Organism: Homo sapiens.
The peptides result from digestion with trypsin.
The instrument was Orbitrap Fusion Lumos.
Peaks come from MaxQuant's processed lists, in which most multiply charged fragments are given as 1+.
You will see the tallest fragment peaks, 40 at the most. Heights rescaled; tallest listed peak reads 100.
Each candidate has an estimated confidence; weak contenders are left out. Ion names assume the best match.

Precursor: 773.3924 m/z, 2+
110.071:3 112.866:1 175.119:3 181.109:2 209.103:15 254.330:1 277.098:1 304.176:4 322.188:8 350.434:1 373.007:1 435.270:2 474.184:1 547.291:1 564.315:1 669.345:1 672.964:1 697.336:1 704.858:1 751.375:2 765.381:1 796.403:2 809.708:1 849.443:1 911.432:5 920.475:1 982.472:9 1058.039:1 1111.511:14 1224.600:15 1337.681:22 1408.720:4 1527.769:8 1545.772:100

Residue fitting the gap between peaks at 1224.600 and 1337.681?
The observed gap, 113.081, agrees with the residue mass of leucine or isoleucine (L/I), 113.084.

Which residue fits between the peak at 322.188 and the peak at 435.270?
Here the gap is 113.082, a match for leucine or isoleucine (L/I) with its residue mass of 113.084.

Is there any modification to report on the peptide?
No, there is none to report.

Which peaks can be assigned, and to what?
H immonium (110.07), y1 (175.12), a2 (181.11), b2 (209.10), b3-H2O (304.18), b3 (322.19), b4 (435.27), b5 (564.32), y12++ (669.35), y6 (697.34), y13++ (704.86), y7 (796.40), b8 (849.44), y8 (911.43), b9 (920.48), y9 (982.47), y10 (1111.51), y11 (1224.60), y12 (1337.68), y13 (1408.72), parent (1545.77)

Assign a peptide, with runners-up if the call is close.
HALLEADVAAHQDR (confident, 99%)

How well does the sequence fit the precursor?
We calculate m/z 773.3921, so the error is +0.4 ppm.

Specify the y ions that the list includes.
y1, y6, y7, y8, y9, y10, y11, y12 and y13.